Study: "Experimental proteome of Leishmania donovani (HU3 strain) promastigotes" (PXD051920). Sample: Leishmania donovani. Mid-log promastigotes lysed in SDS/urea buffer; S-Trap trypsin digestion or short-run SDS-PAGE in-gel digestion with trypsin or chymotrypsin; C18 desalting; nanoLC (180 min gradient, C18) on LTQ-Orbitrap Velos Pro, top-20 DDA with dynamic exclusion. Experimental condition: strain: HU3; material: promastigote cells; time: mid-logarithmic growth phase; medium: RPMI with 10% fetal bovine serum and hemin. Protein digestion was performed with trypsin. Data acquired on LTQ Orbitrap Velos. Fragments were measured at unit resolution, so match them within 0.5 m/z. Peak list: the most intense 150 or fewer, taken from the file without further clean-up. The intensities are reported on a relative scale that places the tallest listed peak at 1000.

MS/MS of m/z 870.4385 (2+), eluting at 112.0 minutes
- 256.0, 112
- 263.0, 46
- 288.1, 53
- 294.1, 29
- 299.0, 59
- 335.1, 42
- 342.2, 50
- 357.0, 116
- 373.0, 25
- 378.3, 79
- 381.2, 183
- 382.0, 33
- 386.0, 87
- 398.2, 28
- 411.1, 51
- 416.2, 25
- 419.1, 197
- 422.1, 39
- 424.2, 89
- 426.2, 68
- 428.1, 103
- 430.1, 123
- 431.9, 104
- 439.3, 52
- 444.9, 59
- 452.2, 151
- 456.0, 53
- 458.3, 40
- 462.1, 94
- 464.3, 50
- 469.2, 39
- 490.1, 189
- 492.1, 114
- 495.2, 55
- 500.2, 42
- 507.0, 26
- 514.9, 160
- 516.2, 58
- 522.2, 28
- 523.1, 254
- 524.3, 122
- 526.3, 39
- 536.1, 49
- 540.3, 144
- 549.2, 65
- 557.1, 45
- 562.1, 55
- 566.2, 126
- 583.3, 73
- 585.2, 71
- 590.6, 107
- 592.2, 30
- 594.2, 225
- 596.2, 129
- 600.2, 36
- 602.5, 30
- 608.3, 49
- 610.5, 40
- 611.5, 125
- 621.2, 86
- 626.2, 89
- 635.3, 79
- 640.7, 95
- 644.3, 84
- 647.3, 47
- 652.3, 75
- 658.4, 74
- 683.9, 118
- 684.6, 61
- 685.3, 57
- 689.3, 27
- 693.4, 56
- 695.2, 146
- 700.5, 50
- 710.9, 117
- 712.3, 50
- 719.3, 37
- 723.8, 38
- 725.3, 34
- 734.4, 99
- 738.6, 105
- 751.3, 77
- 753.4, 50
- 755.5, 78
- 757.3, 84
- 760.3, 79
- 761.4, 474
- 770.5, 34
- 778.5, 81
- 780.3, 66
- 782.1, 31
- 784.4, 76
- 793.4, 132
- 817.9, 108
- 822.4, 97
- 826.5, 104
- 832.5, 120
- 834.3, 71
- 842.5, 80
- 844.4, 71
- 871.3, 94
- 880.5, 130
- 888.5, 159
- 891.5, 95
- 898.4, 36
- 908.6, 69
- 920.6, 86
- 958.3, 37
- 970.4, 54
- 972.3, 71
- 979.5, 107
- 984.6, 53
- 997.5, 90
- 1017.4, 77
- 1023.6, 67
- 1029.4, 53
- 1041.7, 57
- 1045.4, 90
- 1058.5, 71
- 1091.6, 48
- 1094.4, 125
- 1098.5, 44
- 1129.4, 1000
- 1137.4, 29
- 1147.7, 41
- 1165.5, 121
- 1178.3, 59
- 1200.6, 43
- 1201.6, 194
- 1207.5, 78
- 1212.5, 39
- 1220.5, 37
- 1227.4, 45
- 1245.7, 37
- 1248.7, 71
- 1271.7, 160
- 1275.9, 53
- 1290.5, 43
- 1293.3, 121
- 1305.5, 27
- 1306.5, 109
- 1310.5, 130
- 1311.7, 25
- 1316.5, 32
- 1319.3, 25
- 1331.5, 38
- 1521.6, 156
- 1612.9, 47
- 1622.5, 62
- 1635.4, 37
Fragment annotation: y4 at 430.1 | b4-NH3 at 452.2 | b4 at 469.2 | b5-H2O at 522.2 | b5-NH3 at 523.1 | b5 at 540.3 | a6 at 583.3 | b6-NH3 at 594.2 | b6 at 611.5 | y6-NH3 at 647.3 | y7 at 761.4 | y8 at 832.5 | b9-NH3 at 891.5 | b9 at 908.6 | b10 at 979.5 | b11-H2O at 1058.5 | y11 at 1129.4 | b12 at 1147.7 | y12 at 1200.6 | y13 at 1271.7 | b13 at 1310.5
Peptide: NAPWAAPEAAPAYPSAR (prob. 90%)
PTMs: none | Chemical formula: C79H114N22O23 | Monoisotopic mass: 1738.8427 Da | Mass error: +11.3 ppm | Intensity explained: 27% | Cleavages seen: 7 of 16 | From protein: Uncharacterized protein (CGC20_17535, A0A504XVS5) | Residues: 35-51 | Order not shown by the fragments: N1-W4, P7-A9, P11-A12, P14-R17